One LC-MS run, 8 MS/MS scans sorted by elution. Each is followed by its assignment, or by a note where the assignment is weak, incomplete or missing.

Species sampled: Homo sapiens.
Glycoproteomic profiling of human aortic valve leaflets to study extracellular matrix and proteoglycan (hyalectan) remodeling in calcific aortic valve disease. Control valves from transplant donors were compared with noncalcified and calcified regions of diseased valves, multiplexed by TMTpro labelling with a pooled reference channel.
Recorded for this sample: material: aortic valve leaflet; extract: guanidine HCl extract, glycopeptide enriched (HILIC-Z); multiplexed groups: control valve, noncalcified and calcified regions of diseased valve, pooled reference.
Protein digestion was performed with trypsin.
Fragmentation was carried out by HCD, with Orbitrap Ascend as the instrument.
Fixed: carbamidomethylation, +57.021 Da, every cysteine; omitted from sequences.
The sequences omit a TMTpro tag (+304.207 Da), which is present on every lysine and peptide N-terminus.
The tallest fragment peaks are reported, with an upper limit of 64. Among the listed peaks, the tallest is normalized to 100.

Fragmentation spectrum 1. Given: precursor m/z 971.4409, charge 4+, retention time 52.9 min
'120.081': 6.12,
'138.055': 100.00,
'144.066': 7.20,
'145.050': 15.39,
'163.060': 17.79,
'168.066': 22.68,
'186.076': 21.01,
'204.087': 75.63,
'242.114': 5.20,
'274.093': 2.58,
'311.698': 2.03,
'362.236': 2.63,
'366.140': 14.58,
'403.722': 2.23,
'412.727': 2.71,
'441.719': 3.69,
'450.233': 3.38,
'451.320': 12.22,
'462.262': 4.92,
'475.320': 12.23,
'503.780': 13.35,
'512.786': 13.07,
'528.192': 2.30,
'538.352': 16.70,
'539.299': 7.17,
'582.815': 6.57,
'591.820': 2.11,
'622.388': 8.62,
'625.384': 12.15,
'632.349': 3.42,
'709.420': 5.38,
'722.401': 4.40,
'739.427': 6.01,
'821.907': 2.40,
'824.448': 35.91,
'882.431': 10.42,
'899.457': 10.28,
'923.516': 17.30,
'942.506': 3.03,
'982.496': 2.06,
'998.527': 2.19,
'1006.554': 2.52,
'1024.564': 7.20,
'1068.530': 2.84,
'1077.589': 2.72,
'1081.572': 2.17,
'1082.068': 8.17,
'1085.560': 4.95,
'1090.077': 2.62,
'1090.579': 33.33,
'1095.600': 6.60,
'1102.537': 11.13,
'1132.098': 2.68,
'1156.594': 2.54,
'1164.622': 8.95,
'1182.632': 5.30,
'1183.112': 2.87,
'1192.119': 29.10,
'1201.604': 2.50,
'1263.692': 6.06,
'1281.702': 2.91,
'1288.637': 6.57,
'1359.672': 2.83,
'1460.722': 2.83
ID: GIFSDVTASVCN[+1702.5813]SSK (90%)
Chemical formula: C145[13C]14H262N22[15N]4O81S
Monoisotopic mass: 3881.7254 Da
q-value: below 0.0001
Protein: Collagen alpha-6(VI) chain (COL6A6, A6NMZ7)
Position in protein: 977-991
Taxon: Homo sapiens
Fragment ions: 120.08 imm F, 138.06 HexNAc fragment, 144.07 HexNAc fragment, 168.07 HexNAc-2H2O, 186.08 HexNAc-H2O, 204.09 HexNAc, 362.24 b(1), 366.14 HexHexNAc, 441.72 y(5)-NH3 2+, 450.23 y(5) 2+, 451.32 y(1), 475.32 b(2), 528.19 Hex2HexNAc, 538.35 y(2), 622.39 b(3), 625.38 y(3), 709.42 b(4), 722.40 y(4)-NH3, 739.43 y(4), 824.45 b(5), 882.43 y(5)-NH3, 899.46 y(5), 923.52 b(6), 998.53 y(6), 1006.55 b(7)-H2O, 1024.56 b(7), 1068.53 y(7)-NH3, 1077.59 b(8)-H2O, 1085.56 y(7), 1090.58 Y0 2+, 1095.60 b(8), 1156.59 y(8), 1164.62 b(9)-H2O, 1182.63 b(9), 1192.12 Y1 2+, 1263.69 b(10)-H2O, 1281.70 b(10)

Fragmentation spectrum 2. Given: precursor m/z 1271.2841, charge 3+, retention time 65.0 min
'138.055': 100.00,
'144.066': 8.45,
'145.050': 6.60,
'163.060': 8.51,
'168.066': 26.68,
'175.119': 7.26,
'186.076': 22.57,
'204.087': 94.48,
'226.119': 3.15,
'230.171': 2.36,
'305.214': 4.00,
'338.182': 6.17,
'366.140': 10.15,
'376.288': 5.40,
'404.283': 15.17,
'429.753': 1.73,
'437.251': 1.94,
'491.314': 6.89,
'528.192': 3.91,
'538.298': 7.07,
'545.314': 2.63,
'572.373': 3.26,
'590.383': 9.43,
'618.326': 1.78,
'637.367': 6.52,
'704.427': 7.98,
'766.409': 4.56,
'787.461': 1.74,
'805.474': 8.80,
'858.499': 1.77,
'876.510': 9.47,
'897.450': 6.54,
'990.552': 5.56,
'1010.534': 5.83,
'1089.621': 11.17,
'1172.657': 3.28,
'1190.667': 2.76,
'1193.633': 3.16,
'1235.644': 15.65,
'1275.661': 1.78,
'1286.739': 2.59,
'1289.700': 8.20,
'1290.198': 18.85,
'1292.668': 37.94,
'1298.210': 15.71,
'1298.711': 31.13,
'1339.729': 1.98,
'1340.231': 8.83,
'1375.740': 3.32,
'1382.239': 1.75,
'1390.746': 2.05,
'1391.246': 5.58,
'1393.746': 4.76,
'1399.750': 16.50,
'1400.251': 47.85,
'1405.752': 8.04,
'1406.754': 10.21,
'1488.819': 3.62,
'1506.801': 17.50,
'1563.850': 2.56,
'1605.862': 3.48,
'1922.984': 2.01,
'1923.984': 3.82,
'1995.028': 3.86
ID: VSVNTAN[+1216.4229]VTLGPQLMEVTVYR (90%)
Chemical formula: C154[13C]7H268N30[15N]2O70S
Monoisotopic mass: 3810.8291 Da
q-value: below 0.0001
Protein: Transmembrane glycoprotein NMB (GPNMB, Q14956)
Position in protein: 194-214
Taxon: Homo sapiens
Fragment ions: 138.06 HexNAc fragment, 144.07 HexNAc fragment, 168.07 HexNAc-2H2O, 175.12 y(1), 186.08 HexNAc-H2O, 204.09 HexNAc, 226.12 internal PQ, 305.21 tag ion, 338.18 y(2), 366.14 HexHexNAc, 376.29 a(1), 404.28 b(1), 437.25 y(3), 491.31 b(2), 528.19 Hex2HexNAc, 538.30 y(4), 572.37 b(3)-H2O, 590.38 b(3), 618.33 y(10) 2+, 637.37 y(5), 704.43 b(4), 766.41 y(6), 787.46 b(5)-H2O, 805.47 b(5), 858.50 b(6)-H2O, 876.51 b(6), 897.45 y(7), 990.55 b(7), 1010.53 y(8), 1089.62 b(8), 1172.66 b(9)-H2O, 1190.67 b(9), 1235.64 y(10), 1286.74 b(10)-NH3, 1292.67 y(11), 1298.21 Y0 2+, 1298.71 Y0 2+ 13C, 1399.75 Y1 2+, 1400.25 Y1 2+ 13C, 1405.75 y(12), 1406.75 y(12) 13C, 1506.80 y(13), 1605.86 y(14)

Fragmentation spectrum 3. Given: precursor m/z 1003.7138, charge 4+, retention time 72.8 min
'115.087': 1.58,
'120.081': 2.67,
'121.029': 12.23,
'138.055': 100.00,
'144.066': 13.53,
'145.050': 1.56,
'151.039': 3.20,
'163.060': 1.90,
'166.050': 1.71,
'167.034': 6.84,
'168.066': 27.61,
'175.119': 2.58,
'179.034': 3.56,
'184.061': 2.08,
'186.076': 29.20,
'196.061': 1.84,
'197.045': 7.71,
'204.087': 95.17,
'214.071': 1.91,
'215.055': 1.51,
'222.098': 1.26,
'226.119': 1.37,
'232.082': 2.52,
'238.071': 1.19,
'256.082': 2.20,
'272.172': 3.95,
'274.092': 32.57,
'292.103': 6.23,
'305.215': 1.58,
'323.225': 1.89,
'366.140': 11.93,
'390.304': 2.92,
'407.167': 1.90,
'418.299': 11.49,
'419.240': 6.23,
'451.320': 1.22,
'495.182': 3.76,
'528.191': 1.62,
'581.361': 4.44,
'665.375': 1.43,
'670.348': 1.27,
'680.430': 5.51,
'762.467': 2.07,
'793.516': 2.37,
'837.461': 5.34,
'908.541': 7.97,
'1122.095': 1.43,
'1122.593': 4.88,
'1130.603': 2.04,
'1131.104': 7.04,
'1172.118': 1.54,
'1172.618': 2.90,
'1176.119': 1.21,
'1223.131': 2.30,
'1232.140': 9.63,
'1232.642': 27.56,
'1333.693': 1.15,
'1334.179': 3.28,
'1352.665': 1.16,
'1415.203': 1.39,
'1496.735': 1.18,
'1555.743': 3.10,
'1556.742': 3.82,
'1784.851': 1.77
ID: IYVLDGTQN[+1751.6242]DTAFVFPR (90%)
Chemical formula: C165[13C]7H268N28[15N]2O78
Monoisotopic mass: 4010.8102 Da
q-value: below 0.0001
Protein: Olfactomedin-like protein 3 (OLFML3, Q9NRN5)
Position in protein: 169-185
Taxon: Homo sapiens
Fragment ions: 120.08 imm F, 138.06 HexNAc fragment, 144.07 HexNAc fragment, 168.07 HexNAc-2H2O, 175.12 y(1), 186.08 HexNAc-H2O, 204.09 HexNAc, 272.17 y(2), 274.09 NeuAc-H2O, 292.10 NeuAc, 305.22 tag ion, 366.14 HexHexNAc, 390.30 a(1), 418.30 b(1), 419.24 y(3), 528.19 Hex2HexNAc, 581.36 b(2), 665.38 y(5), 680.43 b(3), 793.52 b(4), 837.46 y(7), 908.54 b(5), 1130.60 Y0 2+, 1232.14 Y1 2+, 1232.64 Y1 2+ 13C, 1352.67 y(12)

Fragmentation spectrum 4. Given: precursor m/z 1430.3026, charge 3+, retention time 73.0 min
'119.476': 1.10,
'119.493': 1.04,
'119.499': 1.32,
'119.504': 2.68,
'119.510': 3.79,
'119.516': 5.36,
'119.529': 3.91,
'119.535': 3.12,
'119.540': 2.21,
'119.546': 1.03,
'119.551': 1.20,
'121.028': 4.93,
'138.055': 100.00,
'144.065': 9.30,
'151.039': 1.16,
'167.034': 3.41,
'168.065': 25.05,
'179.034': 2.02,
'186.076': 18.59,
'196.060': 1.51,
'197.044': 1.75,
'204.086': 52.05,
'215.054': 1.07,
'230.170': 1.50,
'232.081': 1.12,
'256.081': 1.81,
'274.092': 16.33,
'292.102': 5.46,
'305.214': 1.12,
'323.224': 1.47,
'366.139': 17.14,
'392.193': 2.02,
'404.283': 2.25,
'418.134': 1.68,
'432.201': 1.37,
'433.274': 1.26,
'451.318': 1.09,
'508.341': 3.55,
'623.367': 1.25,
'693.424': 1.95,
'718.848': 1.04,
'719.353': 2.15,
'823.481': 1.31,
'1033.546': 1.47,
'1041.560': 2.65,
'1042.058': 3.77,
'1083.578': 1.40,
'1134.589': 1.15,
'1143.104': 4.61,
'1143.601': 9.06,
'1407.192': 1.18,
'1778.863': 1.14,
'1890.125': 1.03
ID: unidentified

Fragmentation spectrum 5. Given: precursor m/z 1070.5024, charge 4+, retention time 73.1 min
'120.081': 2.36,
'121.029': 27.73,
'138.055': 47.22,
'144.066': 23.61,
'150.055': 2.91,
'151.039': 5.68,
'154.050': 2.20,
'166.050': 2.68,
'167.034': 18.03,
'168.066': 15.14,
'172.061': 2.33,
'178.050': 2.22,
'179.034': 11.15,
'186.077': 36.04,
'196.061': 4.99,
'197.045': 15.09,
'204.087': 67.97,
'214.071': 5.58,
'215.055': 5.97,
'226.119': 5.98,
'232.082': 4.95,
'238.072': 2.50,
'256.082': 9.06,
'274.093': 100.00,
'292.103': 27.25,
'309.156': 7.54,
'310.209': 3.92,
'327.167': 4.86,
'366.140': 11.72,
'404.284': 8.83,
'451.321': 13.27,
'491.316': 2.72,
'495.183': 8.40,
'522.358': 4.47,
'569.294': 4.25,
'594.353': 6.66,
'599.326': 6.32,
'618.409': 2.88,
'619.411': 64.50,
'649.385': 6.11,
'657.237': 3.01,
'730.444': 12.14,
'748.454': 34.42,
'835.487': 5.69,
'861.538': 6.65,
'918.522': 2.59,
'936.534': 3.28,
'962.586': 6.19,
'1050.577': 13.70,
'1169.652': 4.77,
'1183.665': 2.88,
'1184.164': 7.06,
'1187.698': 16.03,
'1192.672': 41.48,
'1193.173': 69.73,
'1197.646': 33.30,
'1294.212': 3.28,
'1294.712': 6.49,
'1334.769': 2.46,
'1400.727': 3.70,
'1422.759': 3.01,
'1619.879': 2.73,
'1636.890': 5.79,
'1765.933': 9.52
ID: VSGTVSTNFPQTIEPAK plus O-linked sugar of composition HexNAc2Hex2NeuAc4 (+1894.646 Da), site not determined (90%)
Fragment ions: 120.08 imm F, 138.06 HexNAc fragment, 144.07 HexNAc fragment, 168.07 HexNAc-2H2O, 186.08 HexNAc-H2O, 204.09 HexNAc, 226.12 internal PQ, 274.09 NeuAc-H2O, 292.10 NeuAc, 309.16 internal PQT-H2O, 310.21 y(3) 2+, 327.17 internal PQT, 366.14 HexHexNAc, 404.28 b(1), 451.32 y(1), 491.32 b(2), 522.36 y(2), 569.29 internal PQTIE, 594.35 y(8) 2+, 619.41 y(3), 649.39 b(4), 657.24 HexHexNAcNeuAc, 730.44 b(5)-H2O, 748.45 b(5), 835.49 b(6), 861.54 y(5), 918.52 b(7)-H2O, 936.53 b(7), 962.59 y(6), 1050.58 b(8), 1169.65 a(9), 1187.70 y(8), 1192.67 Y0 2+, 1193.17 Y0 2+ 13C, 1197.65 b(9), 1294.21 Y1 2+, 1294.71 Y1 2+ 13C, 1334.77 y(9), 1422.76 b(11), 1636.89 b(13), 1765.93 b(14)

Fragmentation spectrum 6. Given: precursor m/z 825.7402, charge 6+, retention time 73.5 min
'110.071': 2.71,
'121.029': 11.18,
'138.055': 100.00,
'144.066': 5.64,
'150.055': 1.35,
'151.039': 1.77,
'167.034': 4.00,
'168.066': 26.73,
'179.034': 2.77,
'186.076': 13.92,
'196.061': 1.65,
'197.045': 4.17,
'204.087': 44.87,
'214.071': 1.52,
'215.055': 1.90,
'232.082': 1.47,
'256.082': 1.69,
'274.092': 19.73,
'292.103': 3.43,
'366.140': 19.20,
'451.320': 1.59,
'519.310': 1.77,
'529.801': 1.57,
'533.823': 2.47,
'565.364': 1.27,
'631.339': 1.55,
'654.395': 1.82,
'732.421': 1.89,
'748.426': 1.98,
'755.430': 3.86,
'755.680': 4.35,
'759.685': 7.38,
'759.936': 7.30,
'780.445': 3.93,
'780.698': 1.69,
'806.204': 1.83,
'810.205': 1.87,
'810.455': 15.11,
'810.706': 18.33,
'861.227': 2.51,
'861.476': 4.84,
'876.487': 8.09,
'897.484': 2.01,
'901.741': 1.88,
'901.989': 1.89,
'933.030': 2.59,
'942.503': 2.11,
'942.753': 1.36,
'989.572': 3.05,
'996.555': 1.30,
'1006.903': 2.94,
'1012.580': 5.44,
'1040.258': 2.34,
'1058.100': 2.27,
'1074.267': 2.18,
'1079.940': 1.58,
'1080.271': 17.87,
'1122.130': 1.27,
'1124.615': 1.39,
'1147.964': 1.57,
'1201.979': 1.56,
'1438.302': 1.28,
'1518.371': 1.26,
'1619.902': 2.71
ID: VDKDLQSLEDILHQVEN[+1913.6770]K (90%)
Chemical formula: C188[13C]21H345N33[15N]6O95
Monoisotopic mass: 4948.3891 Da
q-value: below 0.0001
Protein: Fibrinogen gamma chain (FGG, P02679)
Position in protein: 62-79
Taxon: Homo sapiens
Fragment ions: 110.07 imm H, 138.06 HexNAc fragment, 144.07 HexNAc fragment, 168.07 HexNAc-2H2O, 186.08 HexNAc-H2O, 204.09 HexNAc, 274.09 NeuAc-H2O, 292.10 NeuAc, 366.14 HexHexNAc, 451.32 y(1), 519.31 b(2), 529.80 y(6) 2+, 533.82 b(4) 2+, 565.36 y(2), 654.40 b(6) 2+, 748.43 b(14) 3+, 759.69 Y0 4+, 759.94 Y0 4+ 13C, 810.46 b(9)-NH3 2+, 861.23 Y2 4+, 861.48 Y2 4+ 13C, 876.49 b(10) 2+, 901.74 Y3 4+, 901.99 Y3 4+ 13C, 933.03 b(11) 2+, 989.57 b(12) 2+, 1012.58 Y0 3+, 1058.10 b(13) 2+, 1080.27 Y1 3+, 1122.13 b(14) 2+, 1147.96 Y2 3+, 1201.98 Y3 3+, 1518.37 Y0 2+, 1619.90 b(9)-NH3

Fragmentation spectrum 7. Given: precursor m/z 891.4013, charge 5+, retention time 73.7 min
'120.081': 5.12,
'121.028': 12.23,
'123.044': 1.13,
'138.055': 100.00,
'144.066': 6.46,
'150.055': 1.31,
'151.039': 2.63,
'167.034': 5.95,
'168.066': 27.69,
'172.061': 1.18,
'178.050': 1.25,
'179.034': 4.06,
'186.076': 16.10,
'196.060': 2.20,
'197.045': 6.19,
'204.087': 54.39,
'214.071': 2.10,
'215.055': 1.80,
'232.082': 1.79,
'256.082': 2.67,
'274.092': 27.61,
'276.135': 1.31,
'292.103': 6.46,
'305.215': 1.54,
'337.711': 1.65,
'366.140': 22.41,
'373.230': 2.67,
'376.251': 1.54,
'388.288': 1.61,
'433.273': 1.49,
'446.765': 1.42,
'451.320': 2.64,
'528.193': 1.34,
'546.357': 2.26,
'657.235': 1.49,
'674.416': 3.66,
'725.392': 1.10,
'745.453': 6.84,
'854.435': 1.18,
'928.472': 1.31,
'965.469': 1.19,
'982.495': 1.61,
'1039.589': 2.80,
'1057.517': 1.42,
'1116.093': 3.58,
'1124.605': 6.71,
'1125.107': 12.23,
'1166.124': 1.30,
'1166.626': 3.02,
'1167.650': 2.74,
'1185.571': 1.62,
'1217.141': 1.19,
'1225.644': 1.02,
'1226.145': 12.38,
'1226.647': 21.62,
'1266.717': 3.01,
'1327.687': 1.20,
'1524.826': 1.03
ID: AGLQAFFQVQECN[+2204.7724]K (90%)
Chemical formula: C172[13C]14H296N28[15N]4O89S
Monoisotopic mass: 4451.9692 Da
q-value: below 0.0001
Protein: Ceruloplasmin (CP, P00450)
Position in protein: 346-359
Taxon: Homo sapiens
Fragment ions: 120.08 imm F, 138.06 HexNAc fragment, 144.07 HexNAc fragment, 168.07 HexNAc-2H2O, 186.08 HexNAc-H2O, 204.09 HexNAc, 274.09 NeuAc-H2O, 276.14 internal FQ, 292.10 NeuAc, 305.22 tag ion, 366.14 HexHexNAc, 376.25 b(1), 433.27 b(2), 451.32 y(1), 528.19 Hex2HexNAc, 546.36 b(3), 657.24 HexHexNAcNeuAc, 674.42 b(4), 725.39 y(3), 745.45 b(5), 854.44 y(4), 928.47 y(13)-NH3 2+, 965.47 y(5)-NH3, 982.50 y(5), 1039.59 b(7), 1124.61 Y0 2+, 1125.11 Y0 2+ 13C, 1167.65 b(8), 1226.15 Y1 2+, 1226.65 Y1 2+ 13C, 1266.72 b(9), 1327.69 Y2 2+

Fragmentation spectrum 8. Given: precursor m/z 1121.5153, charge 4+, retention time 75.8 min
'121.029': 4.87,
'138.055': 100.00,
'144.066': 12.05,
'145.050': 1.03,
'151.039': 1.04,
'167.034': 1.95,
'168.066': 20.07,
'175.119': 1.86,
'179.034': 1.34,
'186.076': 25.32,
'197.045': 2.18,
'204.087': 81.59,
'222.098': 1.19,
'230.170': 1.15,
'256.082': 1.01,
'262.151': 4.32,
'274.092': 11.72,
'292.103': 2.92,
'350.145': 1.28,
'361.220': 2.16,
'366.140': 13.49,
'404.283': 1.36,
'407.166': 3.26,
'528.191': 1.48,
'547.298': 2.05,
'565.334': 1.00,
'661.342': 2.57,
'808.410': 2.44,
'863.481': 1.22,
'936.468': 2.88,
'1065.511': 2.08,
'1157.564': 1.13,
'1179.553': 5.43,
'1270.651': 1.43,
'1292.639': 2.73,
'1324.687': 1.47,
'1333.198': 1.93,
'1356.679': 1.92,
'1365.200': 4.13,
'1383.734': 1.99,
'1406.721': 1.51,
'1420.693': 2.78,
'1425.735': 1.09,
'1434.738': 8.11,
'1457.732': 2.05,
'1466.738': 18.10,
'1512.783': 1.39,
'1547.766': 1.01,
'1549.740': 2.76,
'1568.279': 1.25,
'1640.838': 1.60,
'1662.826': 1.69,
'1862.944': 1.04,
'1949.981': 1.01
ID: M[+15.9949]LN[+1751.6242]TSSLLEQLNEQFNWVSR at M+2 (90%)
Chemical formula: C180[13C]7H299N35[15N]2O86S
Monoisotopic mass: 4480.0057 Da
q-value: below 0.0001
Protein: Clusterin (CLU, P10909)
Position in protein: 352-371
Taxon: Homo sapiens
Fragment ions: 138.06 HexNAc fragment, 144.07 HexNAc fragment, 168.07 HexNAc-2H2O, 175.12 y(1), 186.08 HexNAc-H2O, 204.09 HexNAc, 262.15 y(2), 274.09 NeuAc-H2O, 292.10 NeuAc, 361.22 y(3), 366.14 HexHexNAc, 528.19 Hex2HexNAc, 547.30 y(4), 565.33 b(2), 661.34 y(5), 808.41 y(6), 936.47 y(7), 1065.51 y(8), 1179.55 y(9), 1292.64 y(10), 1365.20 Y0 2+, 1420.69 y(11), 1466.74 Y1 2+, 1549.74 y(12), 1568.28 Y2 2+, 1662.83 y(13), 1862.94 y(15), 1949.98 y(16)